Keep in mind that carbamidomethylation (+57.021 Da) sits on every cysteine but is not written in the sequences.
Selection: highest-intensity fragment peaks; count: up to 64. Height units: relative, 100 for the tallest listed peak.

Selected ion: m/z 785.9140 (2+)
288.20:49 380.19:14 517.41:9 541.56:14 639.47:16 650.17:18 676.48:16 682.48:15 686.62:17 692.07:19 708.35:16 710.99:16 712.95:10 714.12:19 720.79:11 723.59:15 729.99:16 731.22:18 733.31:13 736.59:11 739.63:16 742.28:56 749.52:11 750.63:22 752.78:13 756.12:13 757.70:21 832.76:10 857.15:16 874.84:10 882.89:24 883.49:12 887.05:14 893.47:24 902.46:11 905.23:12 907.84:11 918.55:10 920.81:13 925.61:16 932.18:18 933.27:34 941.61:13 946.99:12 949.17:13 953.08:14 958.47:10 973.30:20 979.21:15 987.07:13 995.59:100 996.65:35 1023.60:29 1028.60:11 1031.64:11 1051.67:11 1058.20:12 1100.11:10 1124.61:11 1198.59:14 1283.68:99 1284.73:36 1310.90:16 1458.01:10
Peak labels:
  288.20 y2
  639.47 y5
  749.52 y6-H2O
  995.59 y8
  996.65 y8 iso1
  1031.64 b8
  1124.61 y9
  1283.68 b10
  1284.73 b10 iso1
Suggested sequence: LFWEPMKVHDIR (prob. 99%)
Precursor mass error: +0.5 ppm
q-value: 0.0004
Precursor neutral mass: 1569.813 Da
Order not shown by the fragments: L1-W3, P5-K7, H9-D10, I11-R12

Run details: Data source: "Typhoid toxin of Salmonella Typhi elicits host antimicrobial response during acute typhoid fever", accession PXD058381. The specimen is from Homo sapiens. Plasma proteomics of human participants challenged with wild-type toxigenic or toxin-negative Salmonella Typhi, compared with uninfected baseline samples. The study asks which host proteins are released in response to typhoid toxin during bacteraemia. Recorded for this sample: material: blood plasma, immunodepleted of 14 abundant proteins. Digestion of the proteins employed trypsin. Instrument: LTQ Orbitrap Elite (fragmentation by CID). The fragment scans are low resolution (about ±0.5 m/z).